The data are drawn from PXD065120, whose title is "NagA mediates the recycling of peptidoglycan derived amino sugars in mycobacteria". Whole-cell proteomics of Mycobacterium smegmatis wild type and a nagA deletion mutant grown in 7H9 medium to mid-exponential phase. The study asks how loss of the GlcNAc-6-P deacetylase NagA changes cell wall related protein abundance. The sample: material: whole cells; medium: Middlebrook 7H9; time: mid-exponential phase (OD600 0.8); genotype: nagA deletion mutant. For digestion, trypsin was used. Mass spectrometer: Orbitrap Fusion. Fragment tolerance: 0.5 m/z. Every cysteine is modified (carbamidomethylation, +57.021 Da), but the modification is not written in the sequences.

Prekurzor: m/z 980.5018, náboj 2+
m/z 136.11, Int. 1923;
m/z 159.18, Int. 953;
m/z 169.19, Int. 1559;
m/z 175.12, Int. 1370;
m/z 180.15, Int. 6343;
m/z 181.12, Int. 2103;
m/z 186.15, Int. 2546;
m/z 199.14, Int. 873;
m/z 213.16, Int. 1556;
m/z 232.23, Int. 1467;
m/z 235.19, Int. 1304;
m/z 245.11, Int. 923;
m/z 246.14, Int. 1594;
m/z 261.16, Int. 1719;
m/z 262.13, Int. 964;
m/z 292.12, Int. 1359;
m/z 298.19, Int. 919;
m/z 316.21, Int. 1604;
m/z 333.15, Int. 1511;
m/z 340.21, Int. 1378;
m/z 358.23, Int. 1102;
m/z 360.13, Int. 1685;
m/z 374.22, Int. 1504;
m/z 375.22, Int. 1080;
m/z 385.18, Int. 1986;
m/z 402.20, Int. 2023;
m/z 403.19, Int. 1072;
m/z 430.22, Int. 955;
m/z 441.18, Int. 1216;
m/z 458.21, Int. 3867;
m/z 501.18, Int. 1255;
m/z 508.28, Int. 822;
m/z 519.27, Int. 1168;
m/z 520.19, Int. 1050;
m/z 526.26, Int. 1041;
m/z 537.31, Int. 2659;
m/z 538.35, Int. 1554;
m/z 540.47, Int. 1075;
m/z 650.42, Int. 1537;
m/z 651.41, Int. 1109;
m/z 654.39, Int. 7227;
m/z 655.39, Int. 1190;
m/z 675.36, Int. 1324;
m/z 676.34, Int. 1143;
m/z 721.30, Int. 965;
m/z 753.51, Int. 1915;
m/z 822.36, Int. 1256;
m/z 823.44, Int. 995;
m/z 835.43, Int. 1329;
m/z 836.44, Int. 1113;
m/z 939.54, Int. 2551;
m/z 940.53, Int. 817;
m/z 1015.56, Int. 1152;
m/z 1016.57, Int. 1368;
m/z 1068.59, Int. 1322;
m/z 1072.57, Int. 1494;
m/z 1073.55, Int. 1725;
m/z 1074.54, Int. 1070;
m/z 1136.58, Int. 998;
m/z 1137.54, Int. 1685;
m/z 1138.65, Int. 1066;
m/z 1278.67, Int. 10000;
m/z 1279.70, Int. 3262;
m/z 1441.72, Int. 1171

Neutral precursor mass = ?
1958.989 Da, calculated as (m/z − 1.00728) × 2.

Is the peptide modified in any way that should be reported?
None.

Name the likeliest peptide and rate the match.
ANFSVYPLEWVPVPEGR - 0.99

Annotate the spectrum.
imm. Y	136.11
imm. W	159.18
y1+	175.12
b2+	186.15
y2+	232.23
b3-NH3+	316.21
b3+	333.15
b4-H2O+	402.20
y4+	458.21
b5-H2O+	501.18
b5+	519.27
y6+	654.39
y6+ 13C	655.39
y7+	753.51
y8+	939.54
y8+ 13C	940.53
y9+	1068.59
y11+	1278.67
y11+ 13C	1279.70
y12+	1441.72